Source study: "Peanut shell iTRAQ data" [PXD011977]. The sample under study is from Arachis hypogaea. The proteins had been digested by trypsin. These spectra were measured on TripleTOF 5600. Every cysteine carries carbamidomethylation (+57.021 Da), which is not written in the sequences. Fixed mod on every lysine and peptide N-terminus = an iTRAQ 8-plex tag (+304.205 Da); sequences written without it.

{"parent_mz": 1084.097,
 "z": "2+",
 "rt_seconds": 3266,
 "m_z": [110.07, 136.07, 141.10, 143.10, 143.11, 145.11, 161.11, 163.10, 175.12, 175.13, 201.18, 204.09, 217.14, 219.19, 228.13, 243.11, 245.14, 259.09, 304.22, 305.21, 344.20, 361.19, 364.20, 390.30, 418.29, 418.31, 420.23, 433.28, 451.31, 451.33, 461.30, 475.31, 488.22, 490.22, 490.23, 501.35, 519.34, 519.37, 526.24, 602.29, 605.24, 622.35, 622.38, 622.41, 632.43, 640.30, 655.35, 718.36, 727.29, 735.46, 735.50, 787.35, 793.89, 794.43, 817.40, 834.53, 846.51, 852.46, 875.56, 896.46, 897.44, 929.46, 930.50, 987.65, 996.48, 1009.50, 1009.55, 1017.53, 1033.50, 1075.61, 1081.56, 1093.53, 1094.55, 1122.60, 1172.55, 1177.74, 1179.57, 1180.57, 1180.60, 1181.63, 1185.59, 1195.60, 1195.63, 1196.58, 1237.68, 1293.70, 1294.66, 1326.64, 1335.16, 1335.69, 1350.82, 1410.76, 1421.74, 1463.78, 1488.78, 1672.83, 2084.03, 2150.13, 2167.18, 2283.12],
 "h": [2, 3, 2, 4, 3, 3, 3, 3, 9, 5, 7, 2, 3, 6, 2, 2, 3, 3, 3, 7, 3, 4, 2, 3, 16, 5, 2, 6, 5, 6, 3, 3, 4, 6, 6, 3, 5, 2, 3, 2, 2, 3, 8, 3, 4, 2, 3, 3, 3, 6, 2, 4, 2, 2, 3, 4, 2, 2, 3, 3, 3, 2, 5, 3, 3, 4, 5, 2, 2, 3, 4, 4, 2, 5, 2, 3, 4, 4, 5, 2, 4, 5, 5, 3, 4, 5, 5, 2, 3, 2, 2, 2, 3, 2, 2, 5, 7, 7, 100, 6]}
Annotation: 175.12 y1, 361.19 y3, 490.22 y4, 605.24 y5, 817.40 y7, 930.50 y8, 1093.53 y9, 1180.60 y10, 1421.74 y12, 418.29 b1, 519.34 b2, 632.43 b3, 1237.68 b8, 390.30 a1, 2167.18 parent, 136.07 imm. Y, 305.21 cleaved tag
Top candidate: ITLNQISYLVLDEADR
Reliability: high, 99%
PTMs: only the fixed ones; Elemental formula: C89[13C]7H159N24[15N]O31; Intensity explained: 39%; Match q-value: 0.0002; Residues the ladder does not order: Q5-I6, V10-L11, A14-D15